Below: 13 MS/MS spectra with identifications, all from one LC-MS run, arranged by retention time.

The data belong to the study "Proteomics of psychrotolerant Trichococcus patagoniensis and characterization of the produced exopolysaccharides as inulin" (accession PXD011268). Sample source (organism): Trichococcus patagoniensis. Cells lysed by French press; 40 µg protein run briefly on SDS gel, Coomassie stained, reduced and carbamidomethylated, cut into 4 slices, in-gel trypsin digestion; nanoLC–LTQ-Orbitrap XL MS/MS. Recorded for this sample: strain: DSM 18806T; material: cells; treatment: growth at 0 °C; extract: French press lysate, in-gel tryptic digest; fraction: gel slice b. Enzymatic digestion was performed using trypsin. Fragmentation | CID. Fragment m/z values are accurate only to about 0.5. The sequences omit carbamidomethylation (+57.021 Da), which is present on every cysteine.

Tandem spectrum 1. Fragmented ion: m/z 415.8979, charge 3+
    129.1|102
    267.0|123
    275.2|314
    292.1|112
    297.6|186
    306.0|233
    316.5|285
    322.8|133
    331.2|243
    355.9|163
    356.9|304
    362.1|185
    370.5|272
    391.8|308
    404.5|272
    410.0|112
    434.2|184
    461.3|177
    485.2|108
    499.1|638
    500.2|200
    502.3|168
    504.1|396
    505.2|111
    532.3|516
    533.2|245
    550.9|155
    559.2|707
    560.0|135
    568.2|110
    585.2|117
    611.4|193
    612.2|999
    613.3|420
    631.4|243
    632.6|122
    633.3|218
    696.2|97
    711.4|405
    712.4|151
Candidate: KNNVEQVMKR
How sure: 99%
Chemical formula: C51H92N18O16S | Precursor mass error: +4.8 ppm | Observed mass: 1244.672 Da
Annotated peaks:
y5 2+: 331.2
b6 2+ or b3: 356.9
precursor-H2O 3+: 410.0
y3: 434.2
y8 2+: 502.3
y9 2+: 559.2
b5: 585.2

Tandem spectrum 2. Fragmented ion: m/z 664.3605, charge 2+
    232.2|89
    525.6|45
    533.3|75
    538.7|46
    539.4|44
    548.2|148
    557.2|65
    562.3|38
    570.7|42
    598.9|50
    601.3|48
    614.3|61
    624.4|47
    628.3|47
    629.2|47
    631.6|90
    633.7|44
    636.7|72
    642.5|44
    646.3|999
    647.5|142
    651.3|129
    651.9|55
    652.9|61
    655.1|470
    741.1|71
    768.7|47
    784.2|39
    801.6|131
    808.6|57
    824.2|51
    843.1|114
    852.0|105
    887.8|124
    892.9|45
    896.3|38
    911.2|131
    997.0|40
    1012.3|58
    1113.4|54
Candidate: LTTTSYQTTLAK
How sure: 99%
Chemical formula: C58H98N14O21 | Precursor mass error: +2.5 ppm | Observed mass: 1326.706 Da
Annotated peaks:
y5: 533.3
y10-H2O 2+: 548.2
y10 2+: 557.2
precursor-H2O 2+: 655.1
y7: 824.2
b8: 896.3
y8: 911.2
y9: 1012.3
y10: 1113.4

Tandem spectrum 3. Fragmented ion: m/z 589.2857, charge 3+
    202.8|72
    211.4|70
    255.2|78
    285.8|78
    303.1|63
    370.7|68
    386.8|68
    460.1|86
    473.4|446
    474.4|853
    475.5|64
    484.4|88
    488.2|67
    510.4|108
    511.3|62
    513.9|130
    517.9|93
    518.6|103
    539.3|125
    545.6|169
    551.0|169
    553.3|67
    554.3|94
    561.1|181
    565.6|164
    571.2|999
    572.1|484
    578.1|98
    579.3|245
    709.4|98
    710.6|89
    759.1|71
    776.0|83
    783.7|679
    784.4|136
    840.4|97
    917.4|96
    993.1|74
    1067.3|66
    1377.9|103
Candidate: AQFGNSFHAAM(+15.99)GAEAIK
How sure: 90%
Chemical formula: C77H116N22O24S | Precursor mass error: +5.6 ppm | Observed mass: 1764.835 Da
Annotated peaks:
b6 2+: 303.1
y4: 460.1
y14 3+: 474.4
b5: 517.9
y16 3+: 565.6
y6-NH3: 571.2
y6-NH3 13C: 572.1
b14-H2O 2+: 709.4
y15 2+: 783.7

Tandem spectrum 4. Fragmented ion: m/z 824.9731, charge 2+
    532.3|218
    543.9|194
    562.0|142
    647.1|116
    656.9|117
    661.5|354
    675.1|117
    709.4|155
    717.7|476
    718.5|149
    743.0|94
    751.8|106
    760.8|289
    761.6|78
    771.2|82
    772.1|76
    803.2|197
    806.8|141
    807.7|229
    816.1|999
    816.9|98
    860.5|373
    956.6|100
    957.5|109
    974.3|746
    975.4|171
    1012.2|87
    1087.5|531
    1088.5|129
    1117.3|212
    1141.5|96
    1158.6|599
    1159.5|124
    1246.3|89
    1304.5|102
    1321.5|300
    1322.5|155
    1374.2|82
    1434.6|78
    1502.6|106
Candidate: TLLYAINGGVDEKKK
How sure: 99%
Chemical formula: C74H125N19O23 | Precursor mass error: +7.3 ppm | Observed mass: 1647.932 Da
Annotated peaks:
y4: 532.3
b5-H2O or y10 2+: 543.9
b5: 562.0
y5: 647.1
y12 2+: 661.5
b6: 675.1
y13 2+: 717.7
b14 2+: 751.8
b7-H2O: 771.2
y7: 803.2
precursor-H2O 2+: 816.1
y8: 860.5
y9: 974.3
y9 13C: 975.4
y10: 1087.5
y10 13C: 1088.5
b11: 1117.3
y11: 1158.6
y11 13C: 1159.5
b12: 1246.3
y12-NH3: 1304.5
y12: 1321.5
y12 13C: 1322.5
y13: 1434.6
b14: 1502.6

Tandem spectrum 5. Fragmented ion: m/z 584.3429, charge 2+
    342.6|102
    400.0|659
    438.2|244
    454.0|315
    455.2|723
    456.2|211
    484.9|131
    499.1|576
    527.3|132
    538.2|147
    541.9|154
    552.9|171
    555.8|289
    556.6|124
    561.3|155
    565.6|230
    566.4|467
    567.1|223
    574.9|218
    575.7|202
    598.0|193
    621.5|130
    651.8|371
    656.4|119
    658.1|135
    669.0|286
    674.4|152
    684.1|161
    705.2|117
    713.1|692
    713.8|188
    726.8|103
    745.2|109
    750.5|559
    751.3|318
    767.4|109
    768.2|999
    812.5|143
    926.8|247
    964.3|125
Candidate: GLANVDVVPVGK
How sure: 99%
Chemical formula: C52H90N14O16 | Precursor mass error: +4.6 ppm | Observed mass: 1166.671 Da
Annotated peaks:
y4: 400.0
b5: 455.2
b5 13C: 456.2
y5: 499.1
y11 2+: 555.8
y6: 598.0
b7: 669.0
y7: 713.1
b8: 768.2
y8: 812.5
b10: 964.3

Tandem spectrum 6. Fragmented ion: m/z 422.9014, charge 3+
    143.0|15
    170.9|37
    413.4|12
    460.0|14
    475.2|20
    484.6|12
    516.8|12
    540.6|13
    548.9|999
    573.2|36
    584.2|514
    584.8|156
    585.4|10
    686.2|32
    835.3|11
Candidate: VAFNLDKNFAK
How sure: 90%
Chemical formula: C59H91N15O16 | Precursor mass error: +4.4 ppm | Observed mass: 1265.682 Da
Annotated peaks:
b2: 170.9
y9 2+: 548.9
y10 2+: 584.2

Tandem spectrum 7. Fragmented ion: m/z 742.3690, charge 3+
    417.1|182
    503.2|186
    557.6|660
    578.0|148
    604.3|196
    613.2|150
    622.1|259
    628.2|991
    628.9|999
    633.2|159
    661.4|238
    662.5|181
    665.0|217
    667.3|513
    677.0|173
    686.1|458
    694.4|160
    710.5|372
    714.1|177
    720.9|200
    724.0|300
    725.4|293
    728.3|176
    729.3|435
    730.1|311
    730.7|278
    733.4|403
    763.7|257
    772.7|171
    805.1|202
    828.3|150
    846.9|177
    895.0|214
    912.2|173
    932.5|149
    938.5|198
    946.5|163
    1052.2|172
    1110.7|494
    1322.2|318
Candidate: VSYAIFSDVEPNPTTDTVNR
How sure: 90%
Chemical formula: C97H149N25O35 | Precursor mass error: +9.2 ppm | Observed mass: 2224.085 Da
Annotated peaks:
y10 2+: 557.6
y5: 604.3
y11 2+: 622.1
b13 2+: 710.5
y13 2+: 729.3
y14 2+: 772.7
y15 2+: 846.9
y17 2+: 938.5

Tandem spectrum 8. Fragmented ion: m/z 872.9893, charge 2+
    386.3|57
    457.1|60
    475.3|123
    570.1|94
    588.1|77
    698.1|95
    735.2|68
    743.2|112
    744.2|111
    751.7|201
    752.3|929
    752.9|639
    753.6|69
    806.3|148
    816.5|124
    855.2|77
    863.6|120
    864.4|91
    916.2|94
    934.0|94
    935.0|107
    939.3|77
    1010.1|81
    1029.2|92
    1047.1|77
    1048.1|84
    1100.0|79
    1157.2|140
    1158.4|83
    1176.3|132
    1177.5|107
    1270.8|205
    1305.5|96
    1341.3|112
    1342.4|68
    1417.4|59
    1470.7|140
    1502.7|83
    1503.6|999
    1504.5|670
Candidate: LKPTEELQAFLAEQK
How sure: 99%
Chemical formula: C79H129N19O25 | Precursor mass error: +13.4 ppm | Observed mass: 1743.964 Da
Annotated peaks:
y3-H2O: 386.3
y4-H2O: 457.1
y4: 475.3
y5: 588.1
b6: 698.1
y6: 735.2
y13-H2O 2+: 743.2
y13 2+: 752.3
y7: 806.3
y14 2+: 816.5
precursor-H2O 2+: 863.6
y8-H2O: 916.2
b8: 939.3
b10: 1157.2
y10: 1176.3
y10 13C: 1177.5
b11: 1270.8
y11: 1305.5
b13: 1470.7
y13: 1503.6
y13 13C: 1504.5

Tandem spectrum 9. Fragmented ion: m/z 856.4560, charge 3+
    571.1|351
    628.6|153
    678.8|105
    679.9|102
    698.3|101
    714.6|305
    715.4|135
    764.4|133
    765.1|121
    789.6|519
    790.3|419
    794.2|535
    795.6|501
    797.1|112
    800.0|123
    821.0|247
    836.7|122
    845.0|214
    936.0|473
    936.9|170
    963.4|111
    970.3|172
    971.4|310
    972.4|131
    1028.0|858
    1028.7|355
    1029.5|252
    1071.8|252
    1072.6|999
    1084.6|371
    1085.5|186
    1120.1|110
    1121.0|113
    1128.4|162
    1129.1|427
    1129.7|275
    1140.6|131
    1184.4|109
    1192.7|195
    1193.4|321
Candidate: LGTELDADILVATDPDADRLGAAVR
How sure: 90%
Chemical formula: C109H183N31O40 | Precursor mass error: +8.7 ppm | Observed mass: 2566.346 Da
Annotated peaks:
y11 2+ or b11 2+: 571.1
y12 2+: 628.6
y13 2+: 678.8
y14 2+ or b14 2+: 714.6
y15 2+: 764.4
y23 3+: 800.0
y19 2+: 970.3
y20 2+: 1028.0
y11 or b11: 1140.6

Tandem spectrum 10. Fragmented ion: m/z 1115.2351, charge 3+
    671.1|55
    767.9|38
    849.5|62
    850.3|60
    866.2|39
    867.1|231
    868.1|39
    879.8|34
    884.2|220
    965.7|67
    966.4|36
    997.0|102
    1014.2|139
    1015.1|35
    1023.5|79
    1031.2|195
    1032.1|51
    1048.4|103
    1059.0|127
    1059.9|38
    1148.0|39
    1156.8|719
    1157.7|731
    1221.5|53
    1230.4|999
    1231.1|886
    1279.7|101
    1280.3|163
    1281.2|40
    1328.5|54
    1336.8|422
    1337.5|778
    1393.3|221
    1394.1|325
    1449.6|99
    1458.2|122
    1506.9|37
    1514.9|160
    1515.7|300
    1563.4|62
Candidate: NSLNEINVFPVADGDTGSNLSSTMHAIILDAK
How sure: 90%
Chemical formula: C143H231N39O51S | Precursor mass error: +12.9 ppm | Observed mass: 3342.683 Da
Annotated peaks:
b8: 884.2
y20 2+: 1023.5
y30 3+: 1048.4
y21 2+: 1059.0
y23 2+: 1156.8
y24 2+: 1230.4
y25 2+: 1280.3
b26 2+: 1336.8
y26 2+: 1337.5
b27 2+: 1393.3
y27 2+: 1394.1
y28 2+: 1458.2
y29 2+: 1515.7

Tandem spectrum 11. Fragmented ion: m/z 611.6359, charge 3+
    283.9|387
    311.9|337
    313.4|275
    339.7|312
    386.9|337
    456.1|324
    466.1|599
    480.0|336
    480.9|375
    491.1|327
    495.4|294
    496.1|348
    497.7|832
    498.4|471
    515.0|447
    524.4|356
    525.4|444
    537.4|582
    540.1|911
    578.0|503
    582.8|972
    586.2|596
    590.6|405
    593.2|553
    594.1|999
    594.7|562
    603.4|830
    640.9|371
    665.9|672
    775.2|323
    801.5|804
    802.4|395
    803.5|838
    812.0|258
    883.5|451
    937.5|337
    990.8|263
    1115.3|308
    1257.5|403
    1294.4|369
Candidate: FGNPVFLFENQFAM(+15.99)R
How sure: 90%
Chemical formula: C86H121N21O22S | Precursor mass error: +7.8 ppm | Observed mass: 1831.886 Da
Annotated peaks:
y7 2+: 456.1
y4: 540.1
y9 2+: 586.2
b7: 775.2

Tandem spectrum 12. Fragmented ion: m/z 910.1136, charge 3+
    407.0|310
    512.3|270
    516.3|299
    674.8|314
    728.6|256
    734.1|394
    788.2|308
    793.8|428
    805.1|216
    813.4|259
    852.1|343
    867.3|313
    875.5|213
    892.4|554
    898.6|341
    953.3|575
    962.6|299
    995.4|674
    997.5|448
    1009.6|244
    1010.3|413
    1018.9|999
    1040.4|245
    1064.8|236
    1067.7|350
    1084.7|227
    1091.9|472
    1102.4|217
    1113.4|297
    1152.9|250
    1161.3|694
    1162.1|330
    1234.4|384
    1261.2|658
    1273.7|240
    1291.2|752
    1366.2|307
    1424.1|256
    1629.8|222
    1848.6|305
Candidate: SNVNNYLTNQLTNWANM(+15.99)NNVFLK
How sure: 90%
Chemical formula: C119H182N34O38S | Precursor mass error: +4.2 ppm | Observed mass: 2727.319 Da
Annotated peaks:
y3: 407.0
y6 or y12 2+: 734.1
b7: 805.1
b15 2+: 867.3
y16 2+: 962.6
y8: 995.4
b17 2+: 997.5
y17 2+: 1018.9
b20-H2O 2+ or b20-NH3 2+: 1152.9
b20 2+: 1161.3
y10-H2O: 1234.4
b11: 1261.2
b22 2+: 1291.2
y11: 1366.2

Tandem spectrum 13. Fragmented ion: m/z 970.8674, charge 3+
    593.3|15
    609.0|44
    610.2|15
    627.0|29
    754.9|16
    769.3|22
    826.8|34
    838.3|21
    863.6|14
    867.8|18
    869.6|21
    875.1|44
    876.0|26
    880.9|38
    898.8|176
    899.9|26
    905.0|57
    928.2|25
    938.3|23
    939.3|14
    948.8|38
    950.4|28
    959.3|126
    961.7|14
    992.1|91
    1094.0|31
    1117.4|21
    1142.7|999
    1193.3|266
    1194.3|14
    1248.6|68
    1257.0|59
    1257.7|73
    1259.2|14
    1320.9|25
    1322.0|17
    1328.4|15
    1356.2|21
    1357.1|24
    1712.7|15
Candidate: VVAQQTPGFSGADLENLLNEAALVAARR
How sure: 90%
Chemical formula: C126H208N38O41 | Precursor mass error: +15.3 ppm | Observed mass: 2909.580 Da
Annotated peaks:
y15 2+: 826.8
y26-H2O 3+: 898.8
y26 3+: 905.0
y18 2+: 948.8
y19 2+: 992.1
y21 2+: 1094.0
y22 2+: 1142.7
y23 2+: 1193.3
y26 2+: 1357.1